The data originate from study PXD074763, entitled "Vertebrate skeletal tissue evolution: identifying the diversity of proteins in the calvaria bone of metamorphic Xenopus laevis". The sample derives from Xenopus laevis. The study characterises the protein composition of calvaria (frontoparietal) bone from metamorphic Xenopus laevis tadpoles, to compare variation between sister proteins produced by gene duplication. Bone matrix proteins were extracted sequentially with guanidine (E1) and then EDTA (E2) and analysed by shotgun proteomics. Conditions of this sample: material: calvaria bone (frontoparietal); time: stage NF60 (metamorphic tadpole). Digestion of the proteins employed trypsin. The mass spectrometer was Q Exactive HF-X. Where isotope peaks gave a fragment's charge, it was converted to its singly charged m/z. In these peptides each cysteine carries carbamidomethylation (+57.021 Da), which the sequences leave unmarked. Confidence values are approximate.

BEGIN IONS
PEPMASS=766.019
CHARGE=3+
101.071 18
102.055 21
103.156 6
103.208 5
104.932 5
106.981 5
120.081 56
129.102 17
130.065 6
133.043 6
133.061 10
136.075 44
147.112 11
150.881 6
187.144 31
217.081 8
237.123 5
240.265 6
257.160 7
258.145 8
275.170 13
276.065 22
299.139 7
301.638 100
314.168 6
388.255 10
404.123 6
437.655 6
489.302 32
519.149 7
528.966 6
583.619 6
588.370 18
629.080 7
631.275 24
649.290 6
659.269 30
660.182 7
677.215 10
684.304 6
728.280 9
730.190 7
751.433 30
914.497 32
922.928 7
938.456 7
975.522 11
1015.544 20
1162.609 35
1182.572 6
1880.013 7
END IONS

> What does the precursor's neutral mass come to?
By the relation M = (m/z − 1.00728) × 3, M is 2295.035 Da.

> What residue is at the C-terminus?
Lysine, symbol K.

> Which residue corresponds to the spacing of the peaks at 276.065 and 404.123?
The peaks are 128.058 apart, matching glutamine (Q) with residue mass 128.059.

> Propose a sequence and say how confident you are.
DCQDSAQSELFTYYVTLQK 0.99

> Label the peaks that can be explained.
101.07 imm Q, 102.06 imm E, 120.08 imm F, 129.10 y1-H2O+, 133.04 imm C(cam), 136.08 imm Y, 147.11 y1+, 217.08 int(SE), 257.16 y2-H2O+, 258.15 y2-NH3+, 275.17 y2+, 276.07 b2+, 388.26 y3+, 404.12 b3+, 489.30 y4+, 519.15 b4+, 588.37 y5+, 677.22 b6+, 751.43 y6+, 914.50 y7+, 938.46 y16-NH3++, 1015.54 y8+, 1162.61 y9+

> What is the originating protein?
Vitronectin (vtn.L, C5H606), residues 267 to 285 (shared; other genes: 1).

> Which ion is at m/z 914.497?
The m/z 914.497 peak is y7+, meaning the last 7 residues (YYVTLQK), charge 1+.